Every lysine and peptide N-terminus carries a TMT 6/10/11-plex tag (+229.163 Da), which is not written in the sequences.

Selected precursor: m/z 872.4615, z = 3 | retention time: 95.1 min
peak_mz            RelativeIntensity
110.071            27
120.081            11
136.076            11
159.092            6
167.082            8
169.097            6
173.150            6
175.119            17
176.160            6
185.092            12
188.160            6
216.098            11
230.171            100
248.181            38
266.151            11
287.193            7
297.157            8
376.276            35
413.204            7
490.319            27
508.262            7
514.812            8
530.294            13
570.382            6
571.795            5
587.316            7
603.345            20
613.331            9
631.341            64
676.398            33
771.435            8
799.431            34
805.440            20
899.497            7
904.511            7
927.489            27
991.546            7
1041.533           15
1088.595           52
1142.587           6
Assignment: GWGTPAQNTGTNLPSVEWNK
Confidence: 99%
Formula: C111[13C]8H181N29[15N]2O35
Precursor mass error: +3.1 ppm
Bond coverage: 14 of 19
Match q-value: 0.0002
From protein: Trinucleotide repeat-containing gene 6A protein (TNRC6A, Q8NDV7)
Position in protein: 600-619
Neutral mass: 2614.363 Da
Order not fixed by the main ion series: W2-G3, P5-A6, G10-L13
Explained peaks:
376.276 → y1
490.319 → y2
676.398 → y3
805.440 → y4
904.511 → y5
991.546 → y6
1088.595 → y7
287.193 → b1
530.294 → b3
631.341 → b4
799.431 → b6
927.489 → b7
1041.533 → b8
1142.587 → b9
613.331 → b4-H2O
603.345 → a4
771.435 → a6
899.497 → a7
167.082 → int(PS-H2O)
169.097 → int(PA)
185.092 → int(PS)
216.098 → int(NT)
297.157 → int(PAQ)
413.204 → int(PSVE)
159.092 → immonium W
230.171 → cleaved tag

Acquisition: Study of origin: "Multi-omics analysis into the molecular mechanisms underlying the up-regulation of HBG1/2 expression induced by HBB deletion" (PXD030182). Organism(s): Homo sapiens. The sample: strain: HUDEP2; material: cells; mixed conditions: wild type and HBB knockout. Digest: trypsin. For these measurements the instrument was LTQ Orbitrap and fragmentation was done by HCD.